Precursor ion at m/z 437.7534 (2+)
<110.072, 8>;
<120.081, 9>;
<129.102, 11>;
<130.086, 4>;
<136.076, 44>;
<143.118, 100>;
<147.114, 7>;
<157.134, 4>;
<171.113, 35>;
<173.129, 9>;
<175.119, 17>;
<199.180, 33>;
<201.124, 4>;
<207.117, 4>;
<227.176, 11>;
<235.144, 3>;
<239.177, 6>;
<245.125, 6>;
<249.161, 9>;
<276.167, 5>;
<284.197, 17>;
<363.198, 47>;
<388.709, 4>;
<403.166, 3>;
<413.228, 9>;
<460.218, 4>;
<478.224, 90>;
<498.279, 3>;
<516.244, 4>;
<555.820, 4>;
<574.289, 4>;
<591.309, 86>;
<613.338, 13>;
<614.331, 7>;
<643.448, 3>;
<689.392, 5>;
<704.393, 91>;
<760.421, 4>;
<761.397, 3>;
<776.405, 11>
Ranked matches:
- GILIDTSR | 99%
PTMs: none
Molecular formula: C37H67N11O13
Theoretical neutral mass: 873.4920 Da
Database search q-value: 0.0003
Taxon: Mus musculus
Neutral mass: 873.492 Da
Order not fixed by the main ion series: G1-I2, T6-S7
Fragment matches: 143.118 (a2); 171.113 (b2); 175.119 (y1); 199.180 (internal IL-CO); 227.176 (internal IL); 245.125 (y2-NH3); 284.197 (b3); 363.198 (y3); 460.218 (y4-H2O); 478.224 (y4); 591.309 (y5); 704.393 (y6)

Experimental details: Taxon: Mus musculus. Proteins were proteolysed with trypsin. The instrument in this experiment was Orbitrap Exploris 480; ions were fragmented by HCD.